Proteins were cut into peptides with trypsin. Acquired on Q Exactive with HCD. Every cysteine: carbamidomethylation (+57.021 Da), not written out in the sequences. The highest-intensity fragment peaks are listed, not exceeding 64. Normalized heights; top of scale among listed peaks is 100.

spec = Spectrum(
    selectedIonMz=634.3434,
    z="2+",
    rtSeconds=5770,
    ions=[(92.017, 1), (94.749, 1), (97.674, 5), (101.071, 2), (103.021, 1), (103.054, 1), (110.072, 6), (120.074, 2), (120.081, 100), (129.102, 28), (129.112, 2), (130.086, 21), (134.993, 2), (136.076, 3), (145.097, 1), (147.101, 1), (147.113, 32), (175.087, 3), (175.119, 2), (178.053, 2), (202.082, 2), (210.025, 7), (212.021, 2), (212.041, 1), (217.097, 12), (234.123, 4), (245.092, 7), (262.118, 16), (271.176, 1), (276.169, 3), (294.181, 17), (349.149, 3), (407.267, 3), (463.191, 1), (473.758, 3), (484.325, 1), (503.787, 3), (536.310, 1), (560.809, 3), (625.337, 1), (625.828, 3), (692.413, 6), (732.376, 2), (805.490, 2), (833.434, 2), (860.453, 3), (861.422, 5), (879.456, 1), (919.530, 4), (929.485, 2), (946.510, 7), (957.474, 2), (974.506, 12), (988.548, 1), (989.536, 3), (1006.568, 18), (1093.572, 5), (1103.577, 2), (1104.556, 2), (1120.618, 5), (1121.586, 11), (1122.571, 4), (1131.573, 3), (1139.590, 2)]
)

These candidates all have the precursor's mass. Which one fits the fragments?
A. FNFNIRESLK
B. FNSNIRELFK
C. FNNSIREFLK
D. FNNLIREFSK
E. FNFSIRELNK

FNSNIRELFK, option B. Matched b and y ions per candidate: 7 for A, 18 for B, 14 for C, 7 for D and 7 for E.

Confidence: near certain, 99%
Annotation: Imm-F 120.08 | y1-H2O 129.10 | Imm-R 129.11 | y1-NH3 130.09 | y1 147.11 | int NS 202.08 | a2 234.12 | b2-NH3 245.09 | b2 262.12 | y2-H2O 276.17 | y2 294.18 | b3 349.15 | y3 407.27 | b4 463.19 | y8²⁺ 503.79 | y4 536.31 | y9²⁺ 560.81 | precursor-H2O²⁺ 625.34 | precursor-NH3²⁺ 625.83 | y5 692.41 | b6 732.38 | y6 805.49 | b7 861.42 | y7 919.53 | a8 946.51 | b8-NH3 957.47 | b8 974.51 | y8-H2O 988.55 | y8-NH3 989.54 | y8 1006.57 | a9 1093.57 | b9-H2O 1103.58 | b9-NH3 1104.56 | y9 1120.62 | b9 1121.59